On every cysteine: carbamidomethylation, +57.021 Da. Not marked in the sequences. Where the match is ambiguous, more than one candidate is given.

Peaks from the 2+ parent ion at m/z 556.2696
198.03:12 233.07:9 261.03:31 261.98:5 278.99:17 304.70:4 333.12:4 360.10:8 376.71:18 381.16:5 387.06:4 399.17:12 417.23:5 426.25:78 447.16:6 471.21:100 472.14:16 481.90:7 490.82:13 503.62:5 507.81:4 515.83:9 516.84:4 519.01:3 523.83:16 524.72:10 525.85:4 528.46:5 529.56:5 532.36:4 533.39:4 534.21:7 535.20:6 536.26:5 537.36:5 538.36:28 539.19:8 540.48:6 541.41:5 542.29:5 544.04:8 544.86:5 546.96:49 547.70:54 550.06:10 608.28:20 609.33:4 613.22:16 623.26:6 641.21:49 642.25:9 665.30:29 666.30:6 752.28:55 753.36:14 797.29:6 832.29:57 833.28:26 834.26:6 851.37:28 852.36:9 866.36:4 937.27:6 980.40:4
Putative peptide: MEVSGHPQAR - 99%
Chemical formula: C45H74N16O15S; Matched intensity: 61%; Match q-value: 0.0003; Stretches of unproven order: P7-Q8
What each peak is:
a2: 233.07
b2: 261.03
y5 2+: 304.70
y6 2+: 333.12
b3: 360.10
y7 2+: 376.71
y8 2+: 426.25
b4: 447.16
y4: 471.21
y4 iso1: 472.14
y9 2+: 490.82
prec-H2O 2+: 547.70
y5: 608.28
y5 iso1: 609.33
a6: 613.22
b6-H2O: 623.26
b6: 641.21
b6 iso1: 642.25
y6: 665.30
y6 iso1: 666.30
y7: 752.28
y7 iso1: 753.36
y8: 851.37
y8 iso1: 852.36
b8: 866.36
b9: 937.27
y9: 980.40

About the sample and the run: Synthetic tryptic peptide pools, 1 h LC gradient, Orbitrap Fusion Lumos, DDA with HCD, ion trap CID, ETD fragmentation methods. The sample: run type: standard; material: synthetic tryptic peptide pool. Fragmented using CID. The fragment scans are low resolution (about ±0.5 m/z). The sample consists of synthetic peptides.